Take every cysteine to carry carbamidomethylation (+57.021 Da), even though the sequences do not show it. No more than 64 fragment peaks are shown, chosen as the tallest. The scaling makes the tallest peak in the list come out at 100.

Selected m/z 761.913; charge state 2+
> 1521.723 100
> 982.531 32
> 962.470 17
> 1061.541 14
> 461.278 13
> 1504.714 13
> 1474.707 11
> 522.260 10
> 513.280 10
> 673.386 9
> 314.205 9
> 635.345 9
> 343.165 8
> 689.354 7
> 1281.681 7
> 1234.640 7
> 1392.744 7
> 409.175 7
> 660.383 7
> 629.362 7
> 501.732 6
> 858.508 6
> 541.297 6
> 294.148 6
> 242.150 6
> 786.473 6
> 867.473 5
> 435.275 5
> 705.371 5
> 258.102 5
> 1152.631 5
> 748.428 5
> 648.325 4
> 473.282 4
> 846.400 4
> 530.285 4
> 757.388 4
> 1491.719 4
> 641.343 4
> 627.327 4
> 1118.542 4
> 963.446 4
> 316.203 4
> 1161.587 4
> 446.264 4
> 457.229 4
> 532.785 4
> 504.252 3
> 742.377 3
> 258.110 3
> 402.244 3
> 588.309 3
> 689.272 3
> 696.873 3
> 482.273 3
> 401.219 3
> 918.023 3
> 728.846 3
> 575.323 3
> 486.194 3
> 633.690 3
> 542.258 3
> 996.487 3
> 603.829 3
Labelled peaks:
294.148 y2
409.175 y3
522.260 y4
635.345 y5
748.428 y6
982.531 y8
1152.631 y10
1281.681 y11
641.343 y11^2+
705.371 y12^2+
242.150 b2
541.297 b5
504.252 y4-H2O
757.388 b7-H2O
461.278 int(ISFL)
Putative peptide: IQEGISFLLIDM[+15.9949]K
Match confidence: 99%
Molecular formula: C69H115N15O21S | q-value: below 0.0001 | Protein's organism: Caulobacter vibrioides | Precursor neutral mass: 1521.811 Da

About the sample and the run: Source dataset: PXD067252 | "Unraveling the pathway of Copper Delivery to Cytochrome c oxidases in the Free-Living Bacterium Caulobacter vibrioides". The sample was obtained from Caulobacter vibrioides NA1000. Conditions of this sample: strain: NA1000; material: whole cells. Protein digestion was performed with trypsin. For these measurements the instrument was timsTOF Pro.